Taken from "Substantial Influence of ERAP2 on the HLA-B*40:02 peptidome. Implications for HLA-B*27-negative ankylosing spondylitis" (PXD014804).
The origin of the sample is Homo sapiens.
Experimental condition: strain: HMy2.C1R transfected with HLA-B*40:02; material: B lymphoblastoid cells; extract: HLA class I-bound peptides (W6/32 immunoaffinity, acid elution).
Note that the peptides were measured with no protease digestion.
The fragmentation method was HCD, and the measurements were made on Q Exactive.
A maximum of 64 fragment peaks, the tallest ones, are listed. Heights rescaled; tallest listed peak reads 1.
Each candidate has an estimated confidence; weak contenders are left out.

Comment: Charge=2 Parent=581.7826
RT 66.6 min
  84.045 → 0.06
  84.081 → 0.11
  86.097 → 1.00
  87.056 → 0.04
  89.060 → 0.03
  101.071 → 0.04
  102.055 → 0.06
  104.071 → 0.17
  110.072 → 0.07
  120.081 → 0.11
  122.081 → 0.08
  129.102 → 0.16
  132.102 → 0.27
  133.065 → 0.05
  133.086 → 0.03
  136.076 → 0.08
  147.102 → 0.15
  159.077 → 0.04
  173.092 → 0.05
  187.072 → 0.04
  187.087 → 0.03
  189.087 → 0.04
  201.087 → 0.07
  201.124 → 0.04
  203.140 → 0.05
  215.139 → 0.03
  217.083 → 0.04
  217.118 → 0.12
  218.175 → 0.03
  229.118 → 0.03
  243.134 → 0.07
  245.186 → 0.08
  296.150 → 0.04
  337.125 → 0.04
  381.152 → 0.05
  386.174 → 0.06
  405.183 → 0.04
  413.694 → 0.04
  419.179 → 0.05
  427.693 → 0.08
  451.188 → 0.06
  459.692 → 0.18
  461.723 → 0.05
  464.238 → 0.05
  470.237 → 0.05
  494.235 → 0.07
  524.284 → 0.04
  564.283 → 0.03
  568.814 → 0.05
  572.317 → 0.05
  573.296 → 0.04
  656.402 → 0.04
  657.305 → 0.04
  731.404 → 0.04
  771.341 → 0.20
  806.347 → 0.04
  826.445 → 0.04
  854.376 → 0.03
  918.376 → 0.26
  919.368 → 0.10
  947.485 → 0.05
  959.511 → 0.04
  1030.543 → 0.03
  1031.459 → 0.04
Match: NEHLYNM[+15.9949]II
ID confidence: secure
Modified residues: oxidation on M7; Calculated monoisotopic mass: 1161.5488 Da; Matched intensity: 49%; Bonds covered: 6 of 8; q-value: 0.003; Protein match: Calpain small subunit 1 (CAPNS1, P04632); Residues: 206-214; Species: Homo sapiens; Measured neutral mass: 1161.551 Da; Order taken from the database: N1-H3
Annotation: y1 +I 132.10; y2 +I 245.19; b3 +NEH 381.15; b4 +L 494.24; b5 +Y 657.31; b6 +N 771.34; b6 2+ 386.17; b7 +M[+15.9949] 918.38; b7 2+ 459.69; b8 +I 1031.46; b7-CH4SO 854.38; a1 87.06; imm E-H2O 84.05; imm L/I 86.10; imm E 102.06; imm H 110.07; imm Y 136.08